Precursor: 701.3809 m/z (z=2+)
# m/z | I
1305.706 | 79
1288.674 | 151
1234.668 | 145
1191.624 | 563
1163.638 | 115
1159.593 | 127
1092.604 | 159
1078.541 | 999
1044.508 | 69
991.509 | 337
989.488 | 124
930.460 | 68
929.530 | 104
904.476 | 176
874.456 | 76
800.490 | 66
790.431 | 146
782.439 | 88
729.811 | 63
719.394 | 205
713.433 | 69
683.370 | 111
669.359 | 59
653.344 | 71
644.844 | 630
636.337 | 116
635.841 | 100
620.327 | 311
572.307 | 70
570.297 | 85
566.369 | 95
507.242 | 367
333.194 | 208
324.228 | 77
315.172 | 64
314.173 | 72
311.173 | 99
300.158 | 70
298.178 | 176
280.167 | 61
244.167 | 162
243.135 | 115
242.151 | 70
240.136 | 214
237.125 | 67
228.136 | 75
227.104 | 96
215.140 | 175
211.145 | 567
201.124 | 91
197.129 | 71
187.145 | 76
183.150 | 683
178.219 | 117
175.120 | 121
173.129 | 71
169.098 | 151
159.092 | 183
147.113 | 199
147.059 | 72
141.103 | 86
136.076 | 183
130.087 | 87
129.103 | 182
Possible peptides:
#1 LPLSSNAVLC[Propionamide]WK (confidence 90%)
Monoisotopic mass: 1400.7486 Da
Matched intensity: 64%
Cleavages seen: 11 of 11
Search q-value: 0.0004
Order not shown by the fragments: none
Matched peaks: 129.10: y1-H2O, 130.09: y1-NH3, 147.11: y1, 159.09: W immonium, 173.13: internal LS-CO, 183.15: a2, 201.12: internal LS, 211.15: b2, 280.17: internal PLS-H2O, 298.18: internal PLS, 324.23: b3, 333.19: y2, 507.24: y3, 620.33: y4, 635.84: y11-H2O^2+, 636.34: y11-H2O^2+ isotope, 644.84: y11^2+, 683.37: b7, 719.39: y5, 782.44: b8, 790.43: y6, 904.48: y7, 991.51: y8, 1078.54: y9, 1191.62: y10, 1288.67: y11

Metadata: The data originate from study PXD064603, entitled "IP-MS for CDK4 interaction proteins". Sampled organism(s): Homo sapiens. The sample: strain: HEK-293T; material: cells; genotype: Flag-CDK4 overexpression; treatment: anti-Flag immunoprecipitation; time: 48 h after transfection; extract: Flag M2-agarose pull-down, SDS-PAGE. Protein digestion was performed with trypsin. The instrument in this experiment was Orbitrap Fusion Lumos; ions were fragmented by HCD.